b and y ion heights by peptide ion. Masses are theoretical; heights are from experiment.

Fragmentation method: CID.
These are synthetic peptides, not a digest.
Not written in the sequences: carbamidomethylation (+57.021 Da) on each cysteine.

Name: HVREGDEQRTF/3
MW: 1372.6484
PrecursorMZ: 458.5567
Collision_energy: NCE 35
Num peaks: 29
166.086 4 y1
197.121 2 b3^2
212.121 1 y3^2
237.135 8 b2
261.643 4 b4^2
267.134 5 y2
276.150 1 y4^2
290.154 2 b5^2
340.672 1 y5^2
347.667 100 b6^2
393.236 2 b3
398.185 6 y6^2
412.188 21 b7^2
423.235 8 y3
426.696 4 y7^2
476.218 6 b8^2
491.217 1 y8^2
551.294 24 y4
554.268 5 b9^2
569.268 60 y9^2
579.300 2 b5
618.802 82 y10^2
680.336 36 y5
694.327 2 b6
795.363 1 y6
823.369 1 b7
852.385 1 y7
951.428 1 b8
981.427 2 y8

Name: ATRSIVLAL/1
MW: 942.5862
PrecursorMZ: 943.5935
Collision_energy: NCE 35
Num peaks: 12
316.223 1 y3
329.193 6 b3
415.292 1 y4
416.225 4 b4
528.376 1 y5
529.309 4 b5
615.408 1 y6
628.378 12 b6
741.462 20 b7
771.509 7 y7
812.499 100 b8
872.556 2 y8

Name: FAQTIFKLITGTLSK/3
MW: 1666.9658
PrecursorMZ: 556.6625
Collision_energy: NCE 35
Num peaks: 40
174.118 1 y3^2
219.113 10 b2
234.145 1 y2
253.153 1 y5^2
303.676 5 y6^2
347.171 7 b3
347.229 7 y3
360.219 4 y7^2
416.761 3 y8^2
418.737 4 b7^2
448.219 6 b4
448.277 6 y4
475.279 18 b8^2
480.808 6 y9^2
505.298 28 y5
531.821 17 b9^2
561.303 3 b5
582.345 7 b10^2
606.346 84 y6
610.856 15 b11^2
610.884 15 y11^2
661.379 50 b12^2
661.408 50 y12^2
708.372 9 b6
717.921 9 b13^2
719.430 16 y7
725.437 100 y13^2
760.956 23 y14^2
761.437 23 b14^2
832.514 12 y8
836.466 4 b7
949.551 20 b8
960.609 1 y9
1062.635 4 b9
1107.677 1 y10
1163.682 1 b10
1220.704 1 b11
1220.761 1 y11
1321.751 1 b12
1321.809 1 y12

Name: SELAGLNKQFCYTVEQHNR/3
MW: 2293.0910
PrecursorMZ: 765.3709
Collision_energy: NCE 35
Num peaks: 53
213.614 1 y3^2
217.082 3 b2
277.643 2 y4^2
289.162 8 y2
330.166 13 b3
342.165 2 y5^2
391.699 3 y6^2
401.203 5 b4
407.227 4 b8^2
426.221 16 y3
442.223 5 y7^2
458.225 2 b5
471.256 2 b9^2
523.754 8 y8^2
544.790 3 b10^2
554.279 27 y4
571.309 7 b6
603.770 9 y9^2
624.806 3 b11^2
677.304 7 y10^2
683.322 53 y5
685.352 8 b7
706.337 3 b12^2
741.333 6 y11^2
756.861 5 b13^2
782.390 31 y6
805.381 10 y12^2
806.395 6 b14^2
813.446 3 b8
862.402 39 y13^2
870.917 1 b15^2
883.438 31 y7
918.944 20 y14^2
934.946 1 b16^2
941.505 9 b9
947.455 100 y15^2
982.973 76 y16^2
1003.475 18 b17^2
1039.516 35 y17^2
1046.501 21 y8
1060.497 9 b18^2
1088.573 10 b10
1104.037 1 y18^2
1206.532 7 y9
1248.604 4 b11
1353.600 3 y10
1411.667 4 b12
1481.659 2 y11
1512.715 1 b13
1609.754 1 y12
1611.784 1 b14
1740.826 1 b15
1868.885 1 b16

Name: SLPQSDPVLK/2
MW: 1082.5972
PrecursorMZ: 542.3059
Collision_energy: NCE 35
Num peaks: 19
201.123 1 b2
260.197 1 y2
298.176 1 b3
359.265 1 y3
393.721 1 y7^2
426.235 1 b4
442.248 100 y8^2
456.318 3 y4
498.790 1 y9^2
513.267 1 b5
571.345 1 y5
628.294 1 b6
658.377 2 y6
725.346 1 b7
786.436 1 y7
824.415 1 b8
883.488 7 y8
937.499 1 b9
996.572 1 y9